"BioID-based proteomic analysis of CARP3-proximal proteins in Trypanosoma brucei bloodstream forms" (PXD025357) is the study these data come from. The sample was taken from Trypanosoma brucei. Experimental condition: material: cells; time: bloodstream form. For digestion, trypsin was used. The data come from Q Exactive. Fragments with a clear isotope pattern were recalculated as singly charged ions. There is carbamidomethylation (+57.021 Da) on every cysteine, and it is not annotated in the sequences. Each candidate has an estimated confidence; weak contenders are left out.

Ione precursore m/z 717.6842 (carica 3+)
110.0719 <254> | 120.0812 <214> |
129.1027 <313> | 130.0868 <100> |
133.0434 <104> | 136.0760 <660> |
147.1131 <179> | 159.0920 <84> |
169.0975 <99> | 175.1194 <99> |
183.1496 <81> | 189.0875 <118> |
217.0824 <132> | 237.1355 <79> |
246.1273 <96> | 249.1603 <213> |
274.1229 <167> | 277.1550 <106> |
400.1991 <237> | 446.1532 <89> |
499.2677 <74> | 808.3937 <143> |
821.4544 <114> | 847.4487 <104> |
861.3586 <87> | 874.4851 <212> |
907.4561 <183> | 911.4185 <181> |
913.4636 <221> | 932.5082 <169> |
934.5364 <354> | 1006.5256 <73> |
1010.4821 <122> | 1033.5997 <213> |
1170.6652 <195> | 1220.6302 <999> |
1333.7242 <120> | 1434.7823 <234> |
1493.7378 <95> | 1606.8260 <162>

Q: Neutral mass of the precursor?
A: The neutral mass is 2150.031 Da, from (m/z − 1.00728) × 3.

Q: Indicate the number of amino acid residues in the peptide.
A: Number of residues: 19.

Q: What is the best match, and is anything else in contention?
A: SENDVLCIPLVGSYKDEGR
ID confidence: near certain
Runners-up: none

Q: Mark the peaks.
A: 133.04 is C(cam) immonium, 136.08 is Y immonium, 175.12 is y1, 189.09 is a2, 217.08 is b2, 446.15 is b4, 911.42 is y8, 1010.48 is y9, 1220.63 is y11, 1333.72 is y12, 1493.74 is y13, 1606.83 is y14